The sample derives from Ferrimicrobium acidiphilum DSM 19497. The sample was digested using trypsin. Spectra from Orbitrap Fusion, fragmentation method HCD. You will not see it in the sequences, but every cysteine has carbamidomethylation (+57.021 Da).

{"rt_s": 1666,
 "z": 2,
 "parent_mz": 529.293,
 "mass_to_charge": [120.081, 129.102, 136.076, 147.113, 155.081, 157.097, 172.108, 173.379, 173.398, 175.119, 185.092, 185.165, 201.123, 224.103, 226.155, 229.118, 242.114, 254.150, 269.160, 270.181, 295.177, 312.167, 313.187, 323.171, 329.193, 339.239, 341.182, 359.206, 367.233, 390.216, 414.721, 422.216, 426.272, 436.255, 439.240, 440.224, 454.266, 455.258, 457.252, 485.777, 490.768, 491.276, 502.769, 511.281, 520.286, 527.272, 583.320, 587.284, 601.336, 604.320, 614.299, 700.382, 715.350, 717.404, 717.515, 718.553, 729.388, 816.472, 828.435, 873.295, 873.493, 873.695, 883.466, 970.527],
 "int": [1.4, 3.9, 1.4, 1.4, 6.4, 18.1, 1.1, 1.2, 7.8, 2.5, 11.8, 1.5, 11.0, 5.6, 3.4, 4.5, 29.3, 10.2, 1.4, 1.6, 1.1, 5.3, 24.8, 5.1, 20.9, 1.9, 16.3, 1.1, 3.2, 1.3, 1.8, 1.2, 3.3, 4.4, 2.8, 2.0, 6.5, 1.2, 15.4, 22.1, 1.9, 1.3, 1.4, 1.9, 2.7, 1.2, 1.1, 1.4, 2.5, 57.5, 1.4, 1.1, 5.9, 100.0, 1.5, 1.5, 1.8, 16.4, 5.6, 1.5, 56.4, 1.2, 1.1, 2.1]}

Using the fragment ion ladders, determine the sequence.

Neutral precursor mass: 1056.571 Da, from m/z 529.293 at charge 2+.

y series, C-terminal residue first, counted from water plus a proton (19.018):
y1 175.119: +156.101 = R
y3 329.193: +154.074 = a gap that may be G + P (this step gives no order)
y4 457.252: +128.059 = Q
y5 604.320: +147.068 = F
y6 717.404: +113.084 = L/I
y7 816.472: +99.068 = V
y8 873.493: +57.021 = G
Last y ion to MH+: 184.09 = a gap that may be P + S (this step gives no order)

b series, read from the N-terminus, starting from a proton (1.007):
b2 185.092: +184.085 = a gap that may be P + S (this step gives no order)
b3 242.114: +57.022 = G
b4 341.182: +99.068 = V
b5 454.266: +113.084 = L/I
b6 601.336: +147.070 = F
b7 729.388: +128.052 = Q
b9 883.466: +154.078 = a gap that may be G + P (this step gives no order)
The whole peptide (MH+ - H2O) lies 156.10 above the last b ion, matching R

What the steps support is <gap 184.085>GVLFQ<gap 154.078>R; they leave the rest open. L = Leu or Ile.

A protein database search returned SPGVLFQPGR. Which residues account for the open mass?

The gap of 184.085 is SP, calculated 184.085.
The gap of 154.078 is PG, calculated 154.074.
Total: 1056.572 Da calculated, 1056.571 Da from the precursor.

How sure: 99%
Annotated peaks: 717.404 y6; 604.320 y5; 873.493 y8; 242.114 b3; 313.187 a4; 485.777 y9^2; 329.193 y3; 157.097 a2; 816.472 y7; 341.182 b4; 457.252 y4; 185.092 b2; 254.150 int. PGV; 454.266 b5; 155.081 int. PG; 224.103 b3-H2O; 312.167 y3-NH3; 323.171 b4-H2O; 436.255 b5-H2O; 426.272 a5; 367.233 int. PGVL; 439.240 y4-H2O; 520.286 precursor-H2O^2; 601.336 b6; 175.119 y1; 440.224 y4-NH3; 729.388 b7; 270.181 int. GVL; 120.081 imm. F; 883.466 b9; 700.382 y6-NH3; 359.206 y6^2; 583.320 b6-H2O